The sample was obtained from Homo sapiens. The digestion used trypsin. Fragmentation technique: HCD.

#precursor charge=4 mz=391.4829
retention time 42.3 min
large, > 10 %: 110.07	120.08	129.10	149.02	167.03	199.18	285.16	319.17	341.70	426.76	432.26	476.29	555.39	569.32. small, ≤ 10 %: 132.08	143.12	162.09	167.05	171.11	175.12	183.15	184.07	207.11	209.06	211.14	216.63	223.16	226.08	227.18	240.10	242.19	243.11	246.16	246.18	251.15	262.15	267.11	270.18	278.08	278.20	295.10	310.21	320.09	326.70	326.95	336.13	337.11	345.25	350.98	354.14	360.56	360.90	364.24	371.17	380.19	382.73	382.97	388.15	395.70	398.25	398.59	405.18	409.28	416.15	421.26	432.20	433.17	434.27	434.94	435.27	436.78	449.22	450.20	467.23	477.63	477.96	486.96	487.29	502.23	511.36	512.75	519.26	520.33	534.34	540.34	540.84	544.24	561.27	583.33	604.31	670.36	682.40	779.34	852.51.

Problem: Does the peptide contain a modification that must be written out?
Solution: No.

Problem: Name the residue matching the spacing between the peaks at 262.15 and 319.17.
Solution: A residue mass of 57.02, that of glycine (G), matches the observed gap of 57.02.

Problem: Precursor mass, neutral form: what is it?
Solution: First m/z − 1.00728, then × 4: 1561.902 Da.

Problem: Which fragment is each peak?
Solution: y1+ +R at 175.12 | y2+ +S at 262.15 | y3+ +G at 319.17 | y4+ +L at 432.26 | y4++ at 216.63 | y5+ +H at 569.32 | y5++ at 285.16 | y6+ +L at 682.40 | y6++ at 341.70 | y8+ +GI at 852.51 | y8++ at 426.76 | y9++ +V at 476.29 | y10++ +K at 540.34 | y10+++ at 360.56 | b2+ +NQ at 243.11 | b3+ +Q at 371.17 | b2-NH3+ at 226.08 | b3-NH3+ at 354.14 | b4-NH3+ at 467.23 | int VGI at 270.18 | int ILH at 364.24 | int GILH at 421.26 | H immonium at 110.07 | y10+++ iso1 at 360.90 | y10++ iso1 at 540.84

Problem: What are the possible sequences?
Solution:
1. NQQLKVGILHLGSR | 99%